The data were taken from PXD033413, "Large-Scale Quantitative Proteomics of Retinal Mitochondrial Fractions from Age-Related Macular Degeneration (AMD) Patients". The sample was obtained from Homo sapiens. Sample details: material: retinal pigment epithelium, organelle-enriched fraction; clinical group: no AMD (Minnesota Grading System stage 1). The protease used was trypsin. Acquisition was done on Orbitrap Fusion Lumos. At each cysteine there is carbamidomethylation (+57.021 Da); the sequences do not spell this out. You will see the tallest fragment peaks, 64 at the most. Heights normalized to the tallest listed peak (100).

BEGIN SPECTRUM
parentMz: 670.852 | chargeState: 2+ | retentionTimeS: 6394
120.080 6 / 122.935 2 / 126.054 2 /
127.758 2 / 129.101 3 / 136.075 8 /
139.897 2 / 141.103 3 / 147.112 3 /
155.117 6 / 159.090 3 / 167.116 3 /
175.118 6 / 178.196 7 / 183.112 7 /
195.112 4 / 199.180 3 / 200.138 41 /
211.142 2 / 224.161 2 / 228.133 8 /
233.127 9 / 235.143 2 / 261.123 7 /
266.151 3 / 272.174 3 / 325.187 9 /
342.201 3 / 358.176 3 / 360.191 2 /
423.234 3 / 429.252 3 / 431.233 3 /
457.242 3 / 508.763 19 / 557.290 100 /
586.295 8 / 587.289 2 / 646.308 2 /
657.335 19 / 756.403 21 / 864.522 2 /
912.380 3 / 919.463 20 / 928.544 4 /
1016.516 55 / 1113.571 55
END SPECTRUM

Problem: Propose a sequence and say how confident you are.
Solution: NLPPYVAYFTR (99%)

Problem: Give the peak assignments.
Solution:
m/z 175.118: y1
m/z 423.234: y3
m/z 586.295: y4
m/z 657.335: y5
m/z 756.403: y6
m/z 919.463: y7
m/z 1016.516: y8
m/z 508.763: y8²⁺
m/z 1113.571: y9
m/z 557.290: y9²⁺
m/z 228.133: b2
m/z 325.187: b3
m/z 200.138: a2
m/z 167.116: internal-PP-CO
m/z 195.112: internal-PP
m/z 211.142: internal-LP
m/z 233.127: internal-PY-CO
m/z 261.123: internal-PY
m/z 358.176: internal-PPY
m/z 360.191: internal-PYV
m/z 457.242: internal-PPYV
m/z 120.080: imm F
m/z 136.075: imm Y